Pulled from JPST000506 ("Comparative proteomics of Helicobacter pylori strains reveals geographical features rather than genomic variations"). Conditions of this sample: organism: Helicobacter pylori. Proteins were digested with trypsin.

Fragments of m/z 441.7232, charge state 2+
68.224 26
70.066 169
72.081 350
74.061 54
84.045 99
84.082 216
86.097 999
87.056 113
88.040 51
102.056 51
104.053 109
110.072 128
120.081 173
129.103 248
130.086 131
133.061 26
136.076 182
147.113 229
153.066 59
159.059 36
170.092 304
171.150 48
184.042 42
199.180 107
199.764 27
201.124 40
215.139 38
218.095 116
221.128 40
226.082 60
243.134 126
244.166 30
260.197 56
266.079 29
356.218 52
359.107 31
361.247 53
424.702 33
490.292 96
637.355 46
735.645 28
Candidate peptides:
#1 NMFETLK (prob. 98%)
Modifications: none
Formula: C39H63N9O12S
Monoisotopic mass: 881.4317 Da
Precursor mass error: +0.2 ppm
Bonds covered: 5 of 6
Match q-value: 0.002
Protein: Tryptophan synthase alpha chain (trpA, P56141)
Observed mass: 881.432 Da
Identified fragments: 74.06 -> Imm-T; 84.05 -> Imm-E-H2O; 84.08 -> Imm-K-NH3; 86.10 -> Imm-L/I; 87.06 -> a1; 102.06 -> Imm-E; 104.05 -> Imm-M; 120.08 -> Imm-F; 129.10 -> y1-H2O; 130.09 -> y1-NH3; 147.11 -> y1; 215.14 -> internal TL; 218.10 -> a2; 260.20 -> y2; 361.25 -> y3; 490.29 -> y4; 637.36 -> y5